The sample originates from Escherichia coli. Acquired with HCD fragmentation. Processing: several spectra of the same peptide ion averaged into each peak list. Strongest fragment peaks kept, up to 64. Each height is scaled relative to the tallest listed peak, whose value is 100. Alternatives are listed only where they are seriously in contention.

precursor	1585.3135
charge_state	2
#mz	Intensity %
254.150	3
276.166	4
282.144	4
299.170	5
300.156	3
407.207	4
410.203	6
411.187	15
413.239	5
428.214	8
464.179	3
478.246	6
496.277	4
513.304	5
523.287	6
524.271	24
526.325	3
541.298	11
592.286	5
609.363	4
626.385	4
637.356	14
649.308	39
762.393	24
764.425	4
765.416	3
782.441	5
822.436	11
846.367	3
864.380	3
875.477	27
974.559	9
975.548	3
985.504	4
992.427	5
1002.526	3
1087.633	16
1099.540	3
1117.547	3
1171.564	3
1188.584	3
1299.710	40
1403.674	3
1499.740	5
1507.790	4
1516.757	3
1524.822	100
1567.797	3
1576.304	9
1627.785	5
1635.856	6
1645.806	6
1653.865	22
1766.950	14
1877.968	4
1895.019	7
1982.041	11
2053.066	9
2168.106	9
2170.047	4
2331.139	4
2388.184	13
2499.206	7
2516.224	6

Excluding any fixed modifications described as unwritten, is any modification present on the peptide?
No modification to report.

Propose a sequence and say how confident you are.
#1 QGIELIQGYDASQLEPQPDLVIIGNAMTR, probability 99%

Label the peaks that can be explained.
276.166 [y2] | 282.144 [b3-NH3] | 299.170 [b3] | 300.156 [int GIE] | 407.207 [y3] | 410.203 [b4-H2O] | 411.187 [b4-NH3] | 413.239 [int GIEL] | 428.214 [b4] | 464.179 [int QGYD] | 478.246 [y4] | 513.304 [a5] | 523.287 [b5-H2O] | 524.271 [b5-NH3] | 541.298 [b5] | 592.286 [y5] | 637.356 [b6-NH3] | 649.308 [y6] | 762.393 [y7] | 764.425 [b7-H2O] | 765.416 [b7-NH3] | 782.441 [b7] | 822.436 [b8-NH3] | 875.477 [y8] | 985.504 [b9-NH3] | 1002.526 [b9] | 1087.633 [y10] | 1099.540 [b10-H2O] | 1117.547 [b10] | 1171.564 [b11-NH3] | 1188.584 [b11] | 1299.710 [y12] | 1403.674 [b13] | 1499.740 [b14-NH3] | 1507.790 [y14-NH3] | 1516.757 [b14] | 1524.822 [y14] | 1576.304 [p-H2O(2+)] | 1627.785 [b15-H2O] | 1635.856 [y15-H2O] | 1645.806 [b15] | 1653.865 [y15] | 1766.950 [y16] | 1877.968 [y17-NH3] | 1895.019 [y17] | 1982.041 [y18] | 2053.066 [y19] | 2168.106 [y20] | 2388.184 [y22] | 2499.206 [y23-NH3] | 2516.224 [y23]

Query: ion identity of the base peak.
m/z 1524.822 is identified as y14, representing the last 14 residues (PQPDLVIIGNAMTR), charge 1+.

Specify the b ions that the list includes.
b3, b4, b5, b7, b9, b10, b11, b13, b14 and b15.

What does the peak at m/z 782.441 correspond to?
The signal at m/z 782.441 is annotated b7: the first 7 residues (QGIELIQ), charge 1+.

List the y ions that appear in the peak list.
y2, y3, y4, y5, y6, y7, y8, y10, y12, y14, y15, y16, y17, y18, y19, y20, y22 and y23.